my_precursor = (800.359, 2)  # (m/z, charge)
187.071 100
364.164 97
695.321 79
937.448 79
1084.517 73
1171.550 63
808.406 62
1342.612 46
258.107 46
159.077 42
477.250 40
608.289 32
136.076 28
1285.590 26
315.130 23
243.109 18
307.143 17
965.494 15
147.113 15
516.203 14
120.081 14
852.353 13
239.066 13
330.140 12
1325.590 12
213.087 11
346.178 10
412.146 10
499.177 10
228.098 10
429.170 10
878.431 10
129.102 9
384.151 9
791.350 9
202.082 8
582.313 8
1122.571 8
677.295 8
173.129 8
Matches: {"DAAGNSFELSMIGC[Carbamidomethyl]K": 0.99}
Molecular formula: C66H106N18O24S2; Explained intensity: 87%; Bonds covered: 13 of 14; Observed mass: 1598.703 Da
Peak assignments:
120.081 Imm-F
129.102 y1-H2O
147.113 y1
159.077 a2
187.071 b2
202.082 int. NS
243.109 int. AGN
258.107 b3
307.143 y2
315.130 b4
330.140 int. AGNS
364.164 y3
412.146 b5-NH3
429.170 b5
477.250 y4
499.177 b6-NH3
516.203 b6
608.289 y5
695.321 y6
791.350 prec-H2O++
808.406 y7
937.448 y8
1084.517 y9
1171.550 y10
1285.590 y11
1325.590 y12-NH3
1342.612 y12

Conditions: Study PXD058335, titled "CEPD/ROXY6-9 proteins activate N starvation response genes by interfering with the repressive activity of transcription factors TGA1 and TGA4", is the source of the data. Taxon: Arabidopsis thaliana. Recorded for this sample: strain: Col-0; material: root; treatment: biotin 150 µM, 1 h; extract: streptavidin pull-down of biotinylated proteins. The digesting enzyme was trypsin. What were the spectra measured on? Q Exactive HF. Note that fragments of known charge are reported as if singly charged.